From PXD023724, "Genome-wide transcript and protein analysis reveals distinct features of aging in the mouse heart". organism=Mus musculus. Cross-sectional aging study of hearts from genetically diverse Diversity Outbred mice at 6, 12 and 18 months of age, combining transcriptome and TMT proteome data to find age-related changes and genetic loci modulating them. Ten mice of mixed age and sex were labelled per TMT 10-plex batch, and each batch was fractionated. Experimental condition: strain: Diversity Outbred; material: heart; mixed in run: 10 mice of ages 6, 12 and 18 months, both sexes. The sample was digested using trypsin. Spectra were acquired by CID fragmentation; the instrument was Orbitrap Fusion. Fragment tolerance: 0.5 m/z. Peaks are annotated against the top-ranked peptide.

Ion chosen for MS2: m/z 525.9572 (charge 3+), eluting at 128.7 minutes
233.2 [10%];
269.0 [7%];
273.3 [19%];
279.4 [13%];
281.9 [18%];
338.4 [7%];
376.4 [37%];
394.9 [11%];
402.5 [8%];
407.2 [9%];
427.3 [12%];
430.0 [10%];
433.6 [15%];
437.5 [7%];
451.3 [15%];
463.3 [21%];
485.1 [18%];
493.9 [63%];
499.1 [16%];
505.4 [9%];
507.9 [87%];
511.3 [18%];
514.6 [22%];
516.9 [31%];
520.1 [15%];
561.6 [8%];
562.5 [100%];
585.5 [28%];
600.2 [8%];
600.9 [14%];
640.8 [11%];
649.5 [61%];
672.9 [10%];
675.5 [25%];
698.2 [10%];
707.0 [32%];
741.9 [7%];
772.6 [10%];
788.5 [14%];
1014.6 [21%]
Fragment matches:
y(2)++: 281.9
y(3)++: 338.4
y(1)+: 376.4
b(6)++ or y(4)++: 394.9
b(3)+: 407.2
y(8)+++: 433.6
b(7)++: 451.3
y(5)++: 463.3
b(8)-H2O++: 499.1
b(8)++: 507.9
y(2)+: 562.5
y(7)++: 585.5
b(9)++: 600.9
y(8)++: 649.5
y(3)+: 675.5
y(9)-H2O++: 698.2
y(9)++: 707.0
b(6)+ or y(4)+: 788.5
b(8)+: 1014.6
Interpretation: YDQLMHLLWK(tmt) 0.99
Modifications: a TMT 6/10/11-plex tag on K10
Chemical formula: C72[13C]4H115N16[15N]O17S
Share of listed intensity explained: 63%
Cleavages seen: 7 of 9
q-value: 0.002